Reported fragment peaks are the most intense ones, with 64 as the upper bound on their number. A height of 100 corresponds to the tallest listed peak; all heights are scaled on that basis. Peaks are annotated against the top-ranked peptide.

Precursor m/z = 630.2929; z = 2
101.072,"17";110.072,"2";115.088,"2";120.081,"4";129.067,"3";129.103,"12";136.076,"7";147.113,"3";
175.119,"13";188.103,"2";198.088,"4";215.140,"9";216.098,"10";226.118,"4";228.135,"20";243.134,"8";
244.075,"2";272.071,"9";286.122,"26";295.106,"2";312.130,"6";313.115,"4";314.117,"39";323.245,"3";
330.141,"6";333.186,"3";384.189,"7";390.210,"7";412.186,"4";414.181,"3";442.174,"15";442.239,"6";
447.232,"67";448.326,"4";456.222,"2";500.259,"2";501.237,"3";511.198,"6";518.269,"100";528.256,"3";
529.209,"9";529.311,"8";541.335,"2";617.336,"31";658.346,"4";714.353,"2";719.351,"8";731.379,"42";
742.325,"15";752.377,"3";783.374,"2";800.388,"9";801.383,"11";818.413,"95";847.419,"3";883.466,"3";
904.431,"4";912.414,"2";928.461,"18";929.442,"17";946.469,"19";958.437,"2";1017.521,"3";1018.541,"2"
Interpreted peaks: {"175.12": "y1", "333.19": "y3", "390.21": "y4", "447.23": "y5", "518.27": "y6", "617.34": "y7", "731.38": "y8", "818.41": "y9", "946.47": "y10", "314.12": "b3", "442.17": "b4", "529.21": "b5", "742.33": "b7", "500.26": "y6-H2O", "501.24": "y6-NH3", "714.35": "y8-NH3", "801.38": "y9-NH3", "928.46": "y10-H2O", "929.44": "y10-NH3", "511.20": "b5-H2O", "286.12": "a3", "414.18": "a4", "129.07": "internal-AG", "188.10": "internal-QS-CO", "198.09": "internal-QS-H2O", "216.10": "internal-QS", "228.14": "internal-VQ", "312.13": "internal-QSN-H2O", "330.14": "internal-QSN", "101.07": "imm. Q"}
Plausible peptides:
* C[Pyro-carbamidomethyl]AVQSNVAGGGTR (prob. 70%)
* other (prob. 30%)

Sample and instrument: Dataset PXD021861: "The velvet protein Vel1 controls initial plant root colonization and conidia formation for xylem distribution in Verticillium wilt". Source organism: Verticillium dahliae JR2. Sample conditions: strain: JR2; material: mycelium; medium: potato dextrose medium; time: 72 h growth; extract: GFP-Trap affinity pull-down. The digesting enzyme was trypsin. Acquisition was done on Q Exactive HF. Where isotope peaks gave a fragment's charge, it was converted to its singly charged m/z.